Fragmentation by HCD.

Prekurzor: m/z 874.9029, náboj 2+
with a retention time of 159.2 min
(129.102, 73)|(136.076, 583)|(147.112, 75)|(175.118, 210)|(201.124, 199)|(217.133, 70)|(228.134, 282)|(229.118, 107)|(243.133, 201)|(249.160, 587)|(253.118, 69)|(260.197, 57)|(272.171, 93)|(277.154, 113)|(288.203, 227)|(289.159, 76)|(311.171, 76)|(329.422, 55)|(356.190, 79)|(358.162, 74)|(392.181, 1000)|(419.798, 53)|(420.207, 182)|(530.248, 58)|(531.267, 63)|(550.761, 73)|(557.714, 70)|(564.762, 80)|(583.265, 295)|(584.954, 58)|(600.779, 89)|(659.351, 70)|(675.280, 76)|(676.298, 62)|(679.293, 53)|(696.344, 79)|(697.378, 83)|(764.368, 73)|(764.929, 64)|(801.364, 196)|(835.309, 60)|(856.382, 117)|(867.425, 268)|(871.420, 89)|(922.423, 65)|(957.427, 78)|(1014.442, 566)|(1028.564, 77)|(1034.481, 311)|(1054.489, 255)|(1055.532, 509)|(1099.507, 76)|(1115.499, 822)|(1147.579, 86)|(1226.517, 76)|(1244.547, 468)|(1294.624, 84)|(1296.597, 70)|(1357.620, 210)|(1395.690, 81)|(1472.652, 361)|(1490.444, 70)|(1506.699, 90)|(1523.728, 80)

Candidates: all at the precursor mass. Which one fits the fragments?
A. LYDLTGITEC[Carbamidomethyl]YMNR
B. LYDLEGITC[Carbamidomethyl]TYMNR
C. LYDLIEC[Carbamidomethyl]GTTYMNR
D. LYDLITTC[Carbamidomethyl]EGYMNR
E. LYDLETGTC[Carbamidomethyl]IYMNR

Option E, LYDLETGTC[Carbamidomethyl]IYMNR. In terms of matched b and y ions, the counts are 9 for A, 10 for B, 9 for C, 9 for D and 14 for E.

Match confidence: 0.99
Peak identities: 175.118 is y1, 289.159 is y2, 420.207 is y3, 583.265 is y4, 696.344 is y5, 856.382 is y6, 957.427 is y7, 1014.442 is y8, 1115.499 is y9, 1244.547 is y10, 1357.620 is y11, 1472.652 is y12, 277.154 is b2, 392.181 is b3, 1226.517 is y10-H2O, 249.160 is a2, 201.124 is int DL-CO, 229.118 is int DL, 243.133 is int LE, 358.162 is int DLE, 136.076 is imm. Y